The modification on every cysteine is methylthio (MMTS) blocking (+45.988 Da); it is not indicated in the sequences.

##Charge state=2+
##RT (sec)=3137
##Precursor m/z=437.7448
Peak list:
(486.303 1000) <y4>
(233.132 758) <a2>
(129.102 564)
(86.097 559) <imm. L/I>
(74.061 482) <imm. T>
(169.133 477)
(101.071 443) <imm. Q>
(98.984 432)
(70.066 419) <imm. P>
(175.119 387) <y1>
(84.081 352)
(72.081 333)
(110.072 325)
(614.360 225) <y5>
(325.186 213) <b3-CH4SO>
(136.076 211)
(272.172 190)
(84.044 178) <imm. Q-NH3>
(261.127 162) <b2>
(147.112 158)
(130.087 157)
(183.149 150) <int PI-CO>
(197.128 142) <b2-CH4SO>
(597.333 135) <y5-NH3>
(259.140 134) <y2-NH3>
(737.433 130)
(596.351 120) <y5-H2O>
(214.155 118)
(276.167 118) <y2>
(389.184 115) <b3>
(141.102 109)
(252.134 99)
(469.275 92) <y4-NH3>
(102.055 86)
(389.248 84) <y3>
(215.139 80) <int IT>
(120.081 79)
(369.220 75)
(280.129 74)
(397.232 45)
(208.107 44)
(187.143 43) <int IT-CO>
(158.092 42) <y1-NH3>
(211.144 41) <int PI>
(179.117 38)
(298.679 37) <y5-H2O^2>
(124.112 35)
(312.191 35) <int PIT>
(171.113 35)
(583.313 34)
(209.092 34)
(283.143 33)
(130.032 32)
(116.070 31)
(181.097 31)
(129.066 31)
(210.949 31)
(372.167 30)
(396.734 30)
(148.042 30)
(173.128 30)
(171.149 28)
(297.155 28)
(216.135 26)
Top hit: M(+15.99)LQPITR
Assignment confidence: very strong
Modifications: oxidation on M1; Molecular formula: C37H67N11O11S; Monoisotopic mass: 873.4742 Da; Precursor mass error: +0.9 ppm; Bonds covered: 5 of 6; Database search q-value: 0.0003; Species: Homo sapiens; Order taken from the database: M1-L2

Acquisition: The material is from Homo sapiens. The sample: strain: MV4-11; material: nuclear extract of leukemia cells; treatment: anti-BRD4 pull-down; extract: BRD4 immunopurification, on-bead digest. Enzyme: trypsin. Recorded with HCD fragmentation (instrument: Q Exactive).